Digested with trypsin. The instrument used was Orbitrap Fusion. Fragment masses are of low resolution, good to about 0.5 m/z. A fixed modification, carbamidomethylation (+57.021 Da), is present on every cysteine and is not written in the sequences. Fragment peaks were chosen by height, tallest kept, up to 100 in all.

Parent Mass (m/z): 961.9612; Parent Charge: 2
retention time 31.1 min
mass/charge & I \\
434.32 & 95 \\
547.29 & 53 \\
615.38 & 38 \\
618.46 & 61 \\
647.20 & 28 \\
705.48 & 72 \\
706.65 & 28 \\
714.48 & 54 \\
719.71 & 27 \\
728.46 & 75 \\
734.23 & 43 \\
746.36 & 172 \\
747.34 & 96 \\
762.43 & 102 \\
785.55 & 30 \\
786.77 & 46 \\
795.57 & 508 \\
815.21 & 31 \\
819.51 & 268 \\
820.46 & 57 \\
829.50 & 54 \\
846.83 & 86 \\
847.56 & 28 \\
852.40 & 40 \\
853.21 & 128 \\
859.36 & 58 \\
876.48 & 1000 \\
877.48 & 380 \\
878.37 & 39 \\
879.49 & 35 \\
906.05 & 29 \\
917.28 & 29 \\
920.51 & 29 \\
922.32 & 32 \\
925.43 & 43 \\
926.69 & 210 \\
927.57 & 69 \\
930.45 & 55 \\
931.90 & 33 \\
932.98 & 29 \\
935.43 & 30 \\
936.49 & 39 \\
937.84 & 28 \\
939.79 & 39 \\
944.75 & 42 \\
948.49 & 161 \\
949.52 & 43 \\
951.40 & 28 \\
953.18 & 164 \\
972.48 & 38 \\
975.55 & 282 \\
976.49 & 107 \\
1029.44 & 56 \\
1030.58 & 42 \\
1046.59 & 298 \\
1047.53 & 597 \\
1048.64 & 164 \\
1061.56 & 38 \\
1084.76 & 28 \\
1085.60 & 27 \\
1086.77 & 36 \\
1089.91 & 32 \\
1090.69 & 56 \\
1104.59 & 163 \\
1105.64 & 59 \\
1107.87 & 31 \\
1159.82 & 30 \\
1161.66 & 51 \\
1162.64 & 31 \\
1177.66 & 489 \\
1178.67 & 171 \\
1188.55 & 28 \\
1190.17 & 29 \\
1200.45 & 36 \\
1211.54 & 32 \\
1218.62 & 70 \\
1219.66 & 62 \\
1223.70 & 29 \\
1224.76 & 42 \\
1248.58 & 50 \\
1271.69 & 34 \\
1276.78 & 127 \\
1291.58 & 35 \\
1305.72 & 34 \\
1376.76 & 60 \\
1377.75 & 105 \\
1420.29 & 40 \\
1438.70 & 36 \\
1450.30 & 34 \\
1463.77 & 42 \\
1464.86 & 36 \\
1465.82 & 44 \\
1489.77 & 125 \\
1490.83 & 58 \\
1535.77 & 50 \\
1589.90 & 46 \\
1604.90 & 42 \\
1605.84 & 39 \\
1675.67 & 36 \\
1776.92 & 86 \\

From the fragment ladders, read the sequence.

The precursor, m/z 961.9612 with charge state 2+, has neutral mass 1921.908 Da.

y ladder, read from the C-terminal end, beginning with water plus a proton (19.018):
y ion 434.32: +415.30 = a stretch of undetermined residues
y ion 547.29: +112.97 = L/I
y ion 618.46: +71.17 = A
y ion 705.48: +87.02 = S
y ion 762.43: +56.95 = G
y ion 819.51: +57.08 = G
y ion 876.48: +56.97 = G
y ion 975.55: +99.07 = V
y ion 1046.59: +71.04 = A
y ion 1177.66: +131.07 = M
y ion 1276.78: +99.12 = V
y ion 1377.75: +100.97 = T
y ion 1589.90: +212.15 = possibly D + P, or L/I + V
Last y ion to MH+: 333.02 = possibly F + W, or M(+15.99) + W

b ions read from the N-terminal end; the starting point is a proton (1.007):
b ion 746.36: +745.35 = a stretch of undetermined residues
b ion 948.49: +202.13 = possibly A + M, or D + S, or T + T
b ion 1047.53: +99.04 = V
b ion 1104.59: +57.06 = G
b ion 1161.66: +57.07 = G
b ion 1218.62: +56.96 = G
b ion 1305.72: +87.10 = S
b ion 1376.76: +71.04 = A
b ion 1489.77: +113.01 = L/I
b ion 1604.90: +115.13 = D
b ion 1776.92: +172.02 = possibly A + T, or D + G
MH+ less water exceeds the last b ion by 127.98, corresponding to K/Q

These steps get as far as [333.02 Da][212.15 Da]TVMAVGGGSALD[172.02 Da](K/Q), leaving the gaps open. L stands for leucine or isoleucine, which have the same mass.

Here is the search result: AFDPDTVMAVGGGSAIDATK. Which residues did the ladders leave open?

333.02 Da is AFD, whose residues add up to 333.132.
212.15 Da is PD, whose residues add up to 212.080.
172.02 Da is AT, whose residues add up to 172.085.
Calculated mass 1921.909 Da; observed 1921.908 Da.

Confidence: 99%
Peaks accounted for:
ion	m/z
y10+	876.48
b10+	1047.53
y17++	795.57
y13+	1177.66
y12+	1046.59
y11+	975.55
y9+	819.51
y19++	926.69
b7+	746.36
y13+ isotope	1178.67
b10+ isotope	1048.64
p-H2O++	953.18
b11+	1104.59
b9+	948.49
y18++	853.21
y14+	1276.78
b16+	1489.77
y11+ isotope	976.49
y15+	1377.75
y8+	762.43
b7+ isotope	747.34
y4+	434.32
b19+	1776.92
b7-H2O+	728.46
y7+	705.48
b13+	1218.62
b13+ isotope	1219.66
y6+	618.46
b15+	1376.76
b11+ isotope	1105.64
b16+ isotope	1490.83
y9+ isotope	820.46
b9-H2O+	930.45
y5+	547.29
b12+	1161.66
y17+	1589.90
b9+ isotope	949.52
b17+	1604.90
b17+ isotope	1605.84
b14+	1305.72
b12+ isotope	1162.64
a9+	920.51
y7+ isotope	706.65